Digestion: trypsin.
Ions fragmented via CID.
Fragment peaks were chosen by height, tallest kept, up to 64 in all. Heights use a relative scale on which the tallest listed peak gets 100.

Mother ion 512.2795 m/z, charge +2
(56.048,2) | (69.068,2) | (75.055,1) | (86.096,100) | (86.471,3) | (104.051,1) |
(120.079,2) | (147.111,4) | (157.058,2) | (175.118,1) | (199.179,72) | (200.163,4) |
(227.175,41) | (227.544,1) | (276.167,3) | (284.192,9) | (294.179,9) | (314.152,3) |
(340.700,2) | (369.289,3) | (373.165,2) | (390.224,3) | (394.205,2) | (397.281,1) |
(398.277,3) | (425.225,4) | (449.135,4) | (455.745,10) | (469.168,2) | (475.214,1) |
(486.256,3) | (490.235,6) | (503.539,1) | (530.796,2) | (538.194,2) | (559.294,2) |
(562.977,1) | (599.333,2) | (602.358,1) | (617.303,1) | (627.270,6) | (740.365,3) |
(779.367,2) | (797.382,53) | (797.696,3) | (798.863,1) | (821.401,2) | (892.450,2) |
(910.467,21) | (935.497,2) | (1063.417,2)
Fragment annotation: imm(L/I) (86.096), imm(M) (104.051), imm(F) (120.079), y1 (147.111), a2 (199.179), b2 (227.175), b3 (284.192), y2 (294.179), b4 (397.281), y3 (425.225), y8(2+) (455.745), b6 (599.333), y5 (627.270), y6 (740.365), y7-H2O (779.367), y7 (797.382), y8-H2O (892.450), y8 (910.467)
Putative peptide: ILGIDSMFK
Confidence in the match: 99%
Mods: none
Calculated mass: 1022.5471 Da
Matched intensity: 82%
Bond coverage: 7 of 8
Measured neutral mass: 1022.544 Da
Residues whose order the peaks leave open: D5-S6